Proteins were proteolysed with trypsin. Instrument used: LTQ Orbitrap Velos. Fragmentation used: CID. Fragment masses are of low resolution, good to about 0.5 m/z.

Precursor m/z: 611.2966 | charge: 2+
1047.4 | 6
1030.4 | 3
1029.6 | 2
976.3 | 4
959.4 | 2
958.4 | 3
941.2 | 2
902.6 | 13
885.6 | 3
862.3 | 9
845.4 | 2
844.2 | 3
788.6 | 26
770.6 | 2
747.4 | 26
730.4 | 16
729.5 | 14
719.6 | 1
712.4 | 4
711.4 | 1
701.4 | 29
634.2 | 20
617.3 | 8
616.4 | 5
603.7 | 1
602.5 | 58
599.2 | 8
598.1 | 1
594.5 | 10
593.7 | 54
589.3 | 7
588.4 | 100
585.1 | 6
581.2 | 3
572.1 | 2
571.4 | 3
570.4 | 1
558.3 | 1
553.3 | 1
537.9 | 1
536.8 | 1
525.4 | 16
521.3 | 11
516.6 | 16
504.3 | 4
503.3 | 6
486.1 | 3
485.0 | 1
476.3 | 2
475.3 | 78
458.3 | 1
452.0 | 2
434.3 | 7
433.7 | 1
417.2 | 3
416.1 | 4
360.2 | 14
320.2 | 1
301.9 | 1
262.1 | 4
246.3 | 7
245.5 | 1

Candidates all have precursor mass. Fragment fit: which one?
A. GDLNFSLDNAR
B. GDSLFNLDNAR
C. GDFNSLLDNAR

C
Matched ions (b and y): 10 for A, 10 for B and 17 for C.

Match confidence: 99%
Fragment matches: y2+ = 246.3, y3+ = 360.2, b4-H2O+ = 416.1, b4+ = 434.3, y8++ = 452.0, y4+ = 475.3, y4+ M+1 = 476.3, b5-H2O+ = 503.3, y9-H2O++ = 516.6, b5+ = 521.3, y9++ = 525.4, y5-NH3+ = 571.4, y5+ = 588.4, y5+ M+1 = 589.3, precursor-H2O++ = 602.5, b6-H2O+ = 616.4, b6-NH3+ = 617.3, b6+ = 634.2, y6+ = 701.4, b7-H2O+ = 729.5, b7-NH3+ = 730.4, b7+ = 747.4, y7+ = 788.6, b8+ = 862.3, y8-NH3+ = 885.6, y8+ = 902.6, b9-H2O+ = 958.4, b10-NH3+ = 1030.4, b10+ = 1047.4